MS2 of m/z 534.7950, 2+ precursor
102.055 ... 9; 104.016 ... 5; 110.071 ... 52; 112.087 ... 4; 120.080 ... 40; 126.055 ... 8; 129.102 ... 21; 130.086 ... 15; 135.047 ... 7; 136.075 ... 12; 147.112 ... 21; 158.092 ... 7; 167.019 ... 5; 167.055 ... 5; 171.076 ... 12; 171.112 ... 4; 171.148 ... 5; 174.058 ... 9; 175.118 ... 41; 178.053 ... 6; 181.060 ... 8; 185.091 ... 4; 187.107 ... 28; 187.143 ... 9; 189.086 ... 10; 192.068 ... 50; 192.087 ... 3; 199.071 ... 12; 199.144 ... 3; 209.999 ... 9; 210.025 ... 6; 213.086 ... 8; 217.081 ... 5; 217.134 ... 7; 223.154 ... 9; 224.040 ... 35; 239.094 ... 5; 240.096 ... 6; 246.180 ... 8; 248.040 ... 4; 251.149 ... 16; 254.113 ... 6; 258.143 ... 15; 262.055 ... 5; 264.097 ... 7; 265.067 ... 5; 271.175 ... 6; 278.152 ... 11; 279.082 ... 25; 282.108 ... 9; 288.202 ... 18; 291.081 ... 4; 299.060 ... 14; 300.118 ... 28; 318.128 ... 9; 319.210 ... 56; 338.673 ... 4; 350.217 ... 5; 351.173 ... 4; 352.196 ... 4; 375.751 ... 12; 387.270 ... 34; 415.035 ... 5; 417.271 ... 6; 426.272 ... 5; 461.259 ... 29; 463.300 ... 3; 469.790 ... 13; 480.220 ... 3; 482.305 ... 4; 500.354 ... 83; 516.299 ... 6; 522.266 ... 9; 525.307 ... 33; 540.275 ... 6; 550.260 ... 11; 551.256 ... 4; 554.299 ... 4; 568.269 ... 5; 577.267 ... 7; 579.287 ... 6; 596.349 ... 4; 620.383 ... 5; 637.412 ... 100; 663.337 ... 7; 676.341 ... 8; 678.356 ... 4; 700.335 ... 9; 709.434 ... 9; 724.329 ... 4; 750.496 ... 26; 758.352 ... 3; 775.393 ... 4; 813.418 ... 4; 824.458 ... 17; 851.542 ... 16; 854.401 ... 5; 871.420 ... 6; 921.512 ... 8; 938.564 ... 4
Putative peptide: FPDLNHVVK [almost certain, 99%]
Mods: none | Chemical formula: C50H77N13O13 | Theoretical neutral mass: 1067.5764 Da | Cleavages seen: 7 of 8 | Order not shown by the fragments: H6-V7
Annotated peaks:
- 147.11: y1+
- 246.18: y2+
- 482.31: y4+
- 596.35: y5+
- 709.43: y6+
- 824.46: y7+
- 921.51: y8+
- 461.26: y8++
- 129.10: y1-H2O+
- 130.09: y1-NH3+
- 217.13: a2+
- 110.07: H immonium
- 120.08: F immonium

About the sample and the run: The proteins had been digested by trypsin. Data acquired on Q Exactive HF.